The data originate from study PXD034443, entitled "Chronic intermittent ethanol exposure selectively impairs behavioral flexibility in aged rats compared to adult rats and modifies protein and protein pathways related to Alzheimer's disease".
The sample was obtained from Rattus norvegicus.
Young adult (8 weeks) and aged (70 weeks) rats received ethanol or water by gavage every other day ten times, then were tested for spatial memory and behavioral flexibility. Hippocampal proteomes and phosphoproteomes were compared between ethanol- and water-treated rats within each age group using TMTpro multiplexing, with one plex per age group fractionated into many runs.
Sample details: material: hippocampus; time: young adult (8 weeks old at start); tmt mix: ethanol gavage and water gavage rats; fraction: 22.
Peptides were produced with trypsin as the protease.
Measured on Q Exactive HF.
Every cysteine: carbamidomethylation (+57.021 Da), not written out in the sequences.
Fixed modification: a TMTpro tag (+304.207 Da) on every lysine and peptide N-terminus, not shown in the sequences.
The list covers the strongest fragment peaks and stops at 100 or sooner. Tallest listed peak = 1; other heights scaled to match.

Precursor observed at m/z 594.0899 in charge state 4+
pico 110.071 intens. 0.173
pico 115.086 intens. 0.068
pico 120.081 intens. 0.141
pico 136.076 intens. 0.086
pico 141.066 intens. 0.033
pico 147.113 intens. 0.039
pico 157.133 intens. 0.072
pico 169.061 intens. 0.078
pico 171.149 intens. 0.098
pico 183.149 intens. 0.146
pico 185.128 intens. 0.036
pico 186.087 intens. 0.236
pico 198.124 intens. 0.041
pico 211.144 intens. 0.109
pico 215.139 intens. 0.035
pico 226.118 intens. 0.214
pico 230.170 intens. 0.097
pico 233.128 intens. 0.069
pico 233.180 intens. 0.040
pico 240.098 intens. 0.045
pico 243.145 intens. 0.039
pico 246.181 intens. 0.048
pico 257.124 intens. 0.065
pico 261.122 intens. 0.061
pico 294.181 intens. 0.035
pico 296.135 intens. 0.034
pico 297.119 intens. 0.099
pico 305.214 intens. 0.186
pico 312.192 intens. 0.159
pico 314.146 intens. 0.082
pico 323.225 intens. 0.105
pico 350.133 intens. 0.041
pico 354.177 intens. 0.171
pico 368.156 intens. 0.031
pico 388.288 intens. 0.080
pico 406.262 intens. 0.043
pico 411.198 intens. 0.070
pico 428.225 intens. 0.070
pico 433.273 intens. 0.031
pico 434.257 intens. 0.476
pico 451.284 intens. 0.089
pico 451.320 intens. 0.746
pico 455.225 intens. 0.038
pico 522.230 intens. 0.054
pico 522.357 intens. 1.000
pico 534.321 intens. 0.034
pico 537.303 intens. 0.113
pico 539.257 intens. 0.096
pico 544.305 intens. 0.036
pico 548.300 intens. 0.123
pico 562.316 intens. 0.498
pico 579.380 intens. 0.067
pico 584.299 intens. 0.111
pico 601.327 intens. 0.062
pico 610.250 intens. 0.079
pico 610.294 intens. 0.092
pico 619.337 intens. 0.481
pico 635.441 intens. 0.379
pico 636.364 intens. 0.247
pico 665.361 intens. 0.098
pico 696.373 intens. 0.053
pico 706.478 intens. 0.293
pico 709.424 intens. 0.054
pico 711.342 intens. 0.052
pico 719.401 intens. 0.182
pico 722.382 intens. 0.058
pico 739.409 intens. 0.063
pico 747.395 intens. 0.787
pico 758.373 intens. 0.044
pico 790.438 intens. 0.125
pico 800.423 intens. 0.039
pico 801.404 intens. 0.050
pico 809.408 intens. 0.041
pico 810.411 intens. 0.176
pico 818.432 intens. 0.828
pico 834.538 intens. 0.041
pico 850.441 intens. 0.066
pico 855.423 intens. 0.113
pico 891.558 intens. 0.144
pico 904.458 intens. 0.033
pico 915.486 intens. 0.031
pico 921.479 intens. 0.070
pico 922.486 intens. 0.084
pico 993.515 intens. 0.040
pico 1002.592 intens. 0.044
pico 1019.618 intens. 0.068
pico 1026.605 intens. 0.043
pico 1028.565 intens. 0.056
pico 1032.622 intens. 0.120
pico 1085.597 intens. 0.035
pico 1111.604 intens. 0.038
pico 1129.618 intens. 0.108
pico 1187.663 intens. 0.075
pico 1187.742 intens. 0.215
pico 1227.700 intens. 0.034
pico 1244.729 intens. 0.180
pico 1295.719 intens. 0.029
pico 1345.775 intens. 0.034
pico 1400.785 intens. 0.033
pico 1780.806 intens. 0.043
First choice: EQGQAPITPQQGQALAK
Estimated confidence: 99%
Modifications: only the fixed ones | Formula: C91[13C]14H175N25[15N]4O32 | Calculated mass: 2372.3309 Da | Precursor error: -0.2 ppm | Share of listed intensity explained: 70% | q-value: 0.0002
Annotated peaks:
  451.320 y1
  522.357 y2
  635.441 y3
  706.478 y4
  834.538 y5
  891.558 y6
  1019.618 y7
  1244.729 y9
  1345.775 y10
  434.257 b1
  562.316 b2
  619.337 b3
  747.395 b4
  818.432 b5
  915.486 b6
  1028.565 b7
  1129.618 b8
  1002.592 y7-17
  1227.700 y9-17
  544.305 b2-18
  601.327 b3-18
  800.423 b5-18
  801.404 b5-17
  1111.604 b8-18
  406.262 a1
  534.321 a2
  719.401 a4
  790.438 a5
  157.133 int AL-28
  183.149 int PI-28
  185.128 int AL
  186.087 int QG
  198.124 int PQ-28
  211.144 int PI
  215.139 int IT
  226.118 int PQ
  257.124 int QQ
  294.181 int PIT-18
  312.192 int PIT
  314.146 int QGQ
  354.177 int PQQ
  411.198 int PQQG
  455.225 int TPQQ
  537.303 int PITPQ
  539.257 int PQQGQ
  610.294 int PQQGQA
  665.361 int PITPQQ
  305.214 cleaved tag